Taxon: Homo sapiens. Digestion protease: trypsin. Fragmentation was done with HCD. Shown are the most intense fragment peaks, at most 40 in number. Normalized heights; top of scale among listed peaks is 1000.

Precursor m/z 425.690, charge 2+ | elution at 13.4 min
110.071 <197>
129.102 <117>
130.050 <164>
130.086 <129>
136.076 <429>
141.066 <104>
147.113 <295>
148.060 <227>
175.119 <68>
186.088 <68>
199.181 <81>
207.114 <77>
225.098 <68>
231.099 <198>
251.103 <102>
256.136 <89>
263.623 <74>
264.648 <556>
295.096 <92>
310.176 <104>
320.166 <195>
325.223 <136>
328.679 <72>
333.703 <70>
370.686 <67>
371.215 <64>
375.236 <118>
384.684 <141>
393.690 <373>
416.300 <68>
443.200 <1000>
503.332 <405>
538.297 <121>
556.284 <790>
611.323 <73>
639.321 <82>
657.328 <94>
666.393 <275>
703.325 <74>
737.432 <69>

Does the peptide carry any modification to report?
Yes. The peptide carries the following: oxidation on M6.

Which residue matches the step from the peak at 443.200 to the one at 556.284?
The observed gap, 113.084, agrees with the residue mass of leucine or isoleucine (L/I), 113.084.

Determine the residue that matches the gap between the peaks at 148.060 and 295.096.
Observed 147.036, residue mass 147.035, matched to methionine (M) with oxidation.

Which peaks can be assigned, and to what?
148.060: y1
295.096: y2
443.200: b4
556.284: b5
703.325: b6
130.050: y1-H2O
231.099: y2-CH4SO
639.321: b6-CH4SO
393.690: p-CH4SO^2

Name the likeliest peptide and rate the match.
GRNDLM[+15.9949]E
Confidence in the match: 90%
Other possibilities: -

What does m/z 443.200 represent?
m/z 443.200 represents b4, namely the first 4 residues (GRND), charge 1+.

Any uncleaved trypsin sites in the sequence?
The peptide has 1, after R2.

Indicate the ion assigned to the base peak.
m/z 443.200 is due to b4, that is, the first 4 residues (GRND), charge 1+.

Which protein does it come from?
Argininosuccinate synthase (ASS1, P00966), residues 156 to 162.